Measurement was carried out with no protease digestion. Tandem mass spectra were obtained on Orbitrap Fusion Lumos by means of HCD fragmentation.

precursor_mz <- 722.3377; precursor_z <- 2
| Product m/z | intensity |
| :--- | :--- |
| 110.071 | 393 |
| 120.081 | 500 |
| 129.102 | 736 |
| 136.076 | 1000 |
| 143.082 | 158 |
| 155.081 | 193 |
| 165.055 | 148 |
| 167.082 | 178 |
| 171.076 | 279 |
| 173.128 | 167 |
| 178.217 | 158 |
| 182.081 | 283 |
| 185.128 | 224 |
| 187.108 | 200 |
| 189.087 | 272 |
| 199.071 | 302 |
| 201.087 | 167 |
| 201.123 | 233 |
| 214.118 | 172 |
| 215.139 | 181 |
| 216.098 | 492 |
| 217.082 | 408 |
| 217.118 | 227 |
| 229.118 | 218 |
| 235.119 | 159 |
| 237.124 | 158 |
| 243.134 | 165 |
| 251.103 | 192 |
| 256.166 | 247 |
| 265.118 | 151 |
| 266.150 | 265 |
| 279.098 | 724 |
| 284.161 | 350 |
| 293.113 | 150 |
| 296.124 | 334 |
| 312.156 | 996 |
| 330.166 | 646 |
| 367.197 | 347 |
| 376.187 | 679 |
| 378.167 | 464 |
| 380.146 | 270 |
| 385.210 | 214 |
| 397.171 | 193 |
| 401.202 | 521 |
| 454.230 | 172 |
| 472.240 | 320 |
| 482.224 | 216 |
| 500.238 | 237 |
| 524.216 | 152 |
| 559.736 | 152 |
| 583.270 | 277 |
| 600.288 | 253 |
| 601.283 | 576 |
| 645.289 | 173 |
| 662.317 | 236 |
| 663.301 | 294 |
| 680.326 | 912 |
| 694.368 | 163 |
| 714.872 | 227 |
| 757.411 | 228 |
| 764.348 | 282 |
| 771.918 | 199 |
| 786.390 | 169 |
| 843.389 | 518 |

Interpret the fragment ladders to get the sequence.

The neutral mass calculated from the precursor m/z 722.3377 and charge 2+ is 1442.661 Da.

y fragments, read from the C-terminus, starting with one water and one proton (19.018):
y1 182.081: +163.063 = Y
y2 296.124: +114.043 = N
y3 397.171: +101.047 = T
y 583.270: +186.099 = a mass that would fit W, or S + V
y 680.326: +97.056 = P
y 843.389: +163.063 = Y
Last y -> MH+ (whole peptide): 600.28 = a gap that this step does not resolve

b ladder as read from the N-terminus, with a proton (1.007) as the base:
b2 217.082: +216.075 = a mass that would fit C + L/I, or D + T, or E + S
b3 330.166: +113.084 = L/I
b4 401.202: +71.036 = A
b5 472.240: +71.038 = A
b6 601.283: +129.043 = E
b7 764.348: +163.065 = Y

Reading, N- to C-terminus: {216.075}LAAEYP{186.099}TNY (unresolved stretches are given as masses). Leu and Ile weigh the same, so both are written L.

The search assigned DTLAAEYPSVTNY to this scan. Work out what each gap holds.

216.075 Da is DT, whose residues add up to 216.075.
186.099 Da is SV, whose residues add up to 186.100.
Whole peptide: calculated 1442.657 Da, measured 1442.661.

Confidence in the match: high, 99%
Interpreted peaks: {"y1": 182.081, "y2": 296.124, "y3": 397.171, "y5": 583.270, "y6": 680.326, "y7": 843.389, "b2": 217.082, "b3": 330.166, "b4": 401.202, "b5": 472.240, "b6": 601.283, "b7": 764.348, "y2-NH3": 279.098, "y3-NH3": 380.146, "y6-H2O": 662.317, "y6-NH3": 663.301, "b2-H2O": 199.071, "b3-H2O": 312.156, "b5-H2O": 454.230, "a2": 189.087, "int. AA": 143.082, "int. VT-CO": 173.128, "int. LA": 185.128, "int. SV": 187.108, "int. AE": 201.087, "int. VT": 201.123, "int. TL": 215.139, "int. TN": 216.098, "int. LAA": 256.166, "int. EY-CO": 265.118, "int. PSV-H2O": 266.150, "int. PSV": 284.161, "int. EY": 293.113, "int. LAAE": 385.210, "immonium Y": 136.076}